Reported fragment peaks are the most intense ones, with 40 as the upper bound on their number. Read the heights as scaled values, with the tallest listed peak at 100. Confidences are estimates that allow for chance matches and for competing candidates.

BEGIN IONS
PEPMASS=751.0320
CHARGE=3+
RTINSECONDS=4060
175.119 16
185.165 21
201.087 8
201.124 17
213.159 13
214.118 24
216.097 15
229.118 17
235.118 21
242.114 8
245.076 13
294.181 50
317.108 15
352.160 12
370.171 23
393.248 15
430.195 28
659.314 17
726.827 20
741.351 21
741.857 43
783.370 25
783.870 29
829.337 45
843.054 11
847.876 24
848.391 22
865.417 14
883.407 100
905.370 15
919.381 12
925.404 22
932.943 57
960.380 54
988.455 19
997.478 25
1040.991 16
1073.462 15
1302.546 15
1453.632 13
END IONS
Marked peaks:
* 242.114 = b2-NH3+
* 294.181 = y2+
* 370.171 = b3-NH3+
* 393.248 = y3+
* 726.827 = y12++
* 783.370 = y13++
* 783.870 = y13++ isotope
* 883.407 = y15++
* 932.943 = y16++
* 988.455 = y17-NH3++
ID: (carb)-KSQVAELNDDDKDDEIVFK
P(correct): 0.90
Alternatives: none found
Modified residues: carbamylation on the N-terminus | Formula: C95H151N25O38 | Calculated monoisotopic mass: 2250.0652 Da | Intensity explained: 36% | From protein: MKI67 FHA domain-interacting nucleolar phosphoprotein (NIFK, Q9BYG3) | Position in protein: 246-264 | Observed mass: 2250.074 Da | Order not shown by the fragments: K1-Q3, A5-E6, N8-I16, F18-K19

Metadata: The material is from Homo sapiens. The peptides come from proteins digested with trypsin. How were the ions fragmented? By HCD.